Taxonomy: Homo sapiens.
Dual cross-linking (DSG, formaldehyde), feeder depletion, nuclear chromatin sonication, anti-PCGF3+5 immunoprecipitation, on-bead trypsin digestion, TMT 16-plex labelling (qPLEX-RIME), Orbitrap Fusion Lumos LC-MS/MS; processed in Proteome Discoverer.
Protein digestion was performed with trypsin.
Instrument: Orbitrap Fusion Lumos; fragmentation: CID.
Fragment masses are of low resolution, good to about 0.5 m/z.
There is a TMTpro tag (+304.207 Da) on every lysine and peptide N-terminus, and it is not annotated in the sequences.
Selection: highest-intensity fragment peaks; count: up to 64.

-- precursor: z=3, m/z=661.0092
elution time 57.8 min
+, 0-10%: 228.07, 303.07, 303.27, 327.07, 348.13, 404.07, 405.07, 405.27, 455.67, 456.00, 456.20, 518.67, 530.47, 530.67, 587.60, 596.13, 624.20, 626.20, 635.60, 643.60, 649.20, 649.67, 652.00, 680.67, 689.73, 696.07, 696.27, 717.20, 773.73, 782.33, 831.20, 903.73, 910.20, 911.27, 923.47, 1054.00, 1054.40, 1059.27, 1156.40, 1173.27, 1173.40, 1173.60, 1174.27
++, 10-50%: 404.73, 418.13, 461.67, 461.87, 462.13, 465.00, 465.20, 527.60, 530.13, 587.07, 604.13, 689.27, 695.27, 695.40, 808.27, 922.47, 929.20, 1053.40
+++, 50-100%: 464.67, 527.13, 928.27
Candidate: DQEMHIDLEN(+0.98)K
Estimated probability: 0.70
Other candidates: something unlisted (0.30)
Assigned peaks: y3+ (695.27), y3++ (348.13), y5++ (462.13), y6++ (518.67), y9++ (717.20), a3+ (649.20), y4++ or b4++ (404.73), b5-H2O++ or b5-NH3++ (464.67), b2-H2O+ or b6++ (530.13), b7++ or y7++ (587.07), b4+ or y4+ (808.27)